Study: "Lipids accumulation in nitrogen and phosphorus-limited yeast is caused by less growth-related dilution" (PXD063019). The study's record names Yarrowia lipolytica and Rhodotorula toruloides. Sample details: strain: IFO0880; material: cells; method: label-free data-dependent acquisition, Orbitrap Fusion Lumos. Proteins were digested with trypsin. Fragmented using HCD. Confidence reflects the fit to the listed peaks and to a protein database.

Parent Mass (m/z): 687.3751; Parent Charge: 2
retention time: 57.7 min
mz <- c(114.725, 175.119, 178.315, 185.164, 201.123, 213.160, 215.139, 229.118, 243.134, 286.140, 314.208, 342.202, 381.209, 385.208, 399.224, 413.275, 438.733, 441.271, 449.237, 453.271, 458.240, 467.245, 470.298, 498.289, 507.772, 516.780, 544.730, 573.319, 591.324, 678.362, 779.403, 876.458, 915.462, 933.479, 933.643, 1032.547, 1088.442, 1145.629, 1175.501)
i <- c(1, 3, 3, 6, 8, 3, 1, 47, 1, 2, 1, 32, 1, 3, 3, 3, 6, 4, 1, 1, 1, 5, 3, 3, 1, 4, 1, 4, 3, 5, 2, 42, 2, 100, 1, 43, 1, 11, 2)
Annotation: 933.479 [y9]; 229.118 [b2]; 1032.547 [y10]; 876.458 [y8]; 342.202 [b3]; 1145.629 [y11]; 201.123 [a2]; 185.164 [internal IV-CO]; 438.733 [y8++]; 678.362 [y6]; 467.245 [y9++]; 516.780 [y10++]; 441.271 [b4]; 573.319 [y11++]; 591.324 [y5]; 470.298 [a5]; 498.289 [b5]; 413.275 [a4]; 399.224 [internal EIVG]; 213.160 [internal IV]; 175.119 [y1]; 915.462 [y9-H2O]; 779.403 [y7]; 286.140 [internal PTS]; 458.240 [y9-H2O++]; 243.134 [internal EI]; 507.772 [y10-H2O++]; 215.139 [internal EI-CO]; 314.208 [a3]
Interpretation: VEIVGPTSSMVVR
Match confidence: 99%
PTMs: none | Mass error: -2.0 ppm | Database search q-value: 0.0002 | Measured neutral mass: 1372.736 Da